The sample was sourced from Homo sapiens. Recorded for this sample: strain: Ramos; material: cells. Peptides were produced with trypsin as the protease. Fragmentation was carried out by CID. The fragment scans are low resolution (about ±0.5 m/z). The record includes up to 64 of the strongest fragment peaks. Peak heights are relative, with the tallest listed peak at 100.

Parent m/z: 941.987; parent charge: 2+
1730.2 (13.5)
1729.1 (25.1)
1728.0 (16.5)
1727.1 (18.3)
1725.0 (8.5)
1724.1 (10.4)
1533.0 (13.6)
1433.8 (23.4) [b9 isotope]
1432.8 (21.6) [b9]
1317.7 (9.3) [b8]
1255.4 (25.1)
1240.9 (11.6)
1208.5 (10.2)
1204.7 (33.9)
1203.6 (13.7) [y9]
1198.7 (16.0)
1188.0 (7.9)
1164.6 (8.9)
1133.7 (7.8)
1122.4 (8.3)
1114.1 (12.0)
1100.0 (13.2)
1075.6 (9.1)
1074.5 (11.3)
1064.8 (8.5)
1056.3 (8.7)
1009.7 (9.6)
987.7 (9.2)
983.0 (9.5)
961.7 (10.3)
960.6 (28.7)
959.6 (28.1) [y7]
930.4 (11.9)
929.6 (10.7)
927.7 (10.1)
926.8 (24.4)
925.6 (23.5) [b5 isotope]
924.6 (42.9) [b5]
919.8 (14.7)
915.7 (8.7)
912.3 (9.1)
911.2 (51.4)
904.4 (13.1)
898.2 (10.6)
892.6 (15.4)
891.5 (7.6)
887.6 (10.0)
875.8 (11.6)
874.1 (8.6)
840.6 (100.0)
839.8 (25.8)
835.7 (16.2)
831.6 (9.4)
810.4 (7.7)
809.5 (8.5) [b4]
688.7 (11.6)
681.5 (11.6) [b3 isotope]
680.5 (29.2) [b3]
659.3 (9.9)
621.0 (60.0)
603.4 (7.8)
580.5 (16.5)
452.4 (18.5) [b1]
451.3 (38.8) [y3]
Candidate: [TMTpro]-FLDEDFVFDIYR - 99%
Matched intensity: 24% | Backbone bonds with an ion: 6 of 11 | Species: Homo sapiens | Observed mass: 1881.959 Da